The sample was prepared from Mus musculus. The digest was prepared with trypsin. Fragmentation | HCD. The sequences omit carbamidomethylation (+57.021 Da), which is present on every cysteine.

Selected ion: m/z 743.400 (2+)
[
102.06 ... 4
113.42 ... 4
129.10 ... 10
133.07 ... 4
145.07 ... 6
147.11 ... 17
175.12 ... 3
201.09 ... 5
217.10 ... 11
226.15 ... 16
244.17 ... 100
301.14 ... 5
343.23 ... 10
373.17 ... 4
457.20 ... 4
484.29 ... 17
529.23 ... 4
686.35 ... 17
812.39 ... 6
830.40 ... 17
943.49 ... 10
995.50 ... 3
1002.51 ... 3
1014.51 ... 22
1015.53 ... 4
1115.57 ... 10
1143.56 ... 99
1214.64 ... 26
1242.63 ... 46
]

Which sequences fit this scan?
RLVDSDGSLAEVPK (0.99)

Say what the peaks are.
- y1, 147.11
- y2, 244.17
- y3, 343.23
- y10, 1002.51
- b4, 484.29
- b6, 686.35
- b8, 830.40
- b9, 943.49
- b10, 1014.51
- b11, 1143.56
- b12, 1242.63
- y1-H2O, 129.10
- y2-H2O, 226.15
- b8-H2O, 812.39
- a11, 1115.57
- a12, 1214.64
- internal AE, 201.09
- internal DGSL, 373.17
- E immonium, 102.06

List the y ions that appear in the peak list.
y1, y2, y3 and y10.

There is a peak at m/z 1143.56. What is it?
The peak at m/z 1143.56 is the ion b11, which here means the first 11 residues (RLVDSDGSLAE), charge 1+.

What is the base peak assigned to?
m/z 244.17 is labelled y2, which refers to the last 2 residues (PK), charge 1+.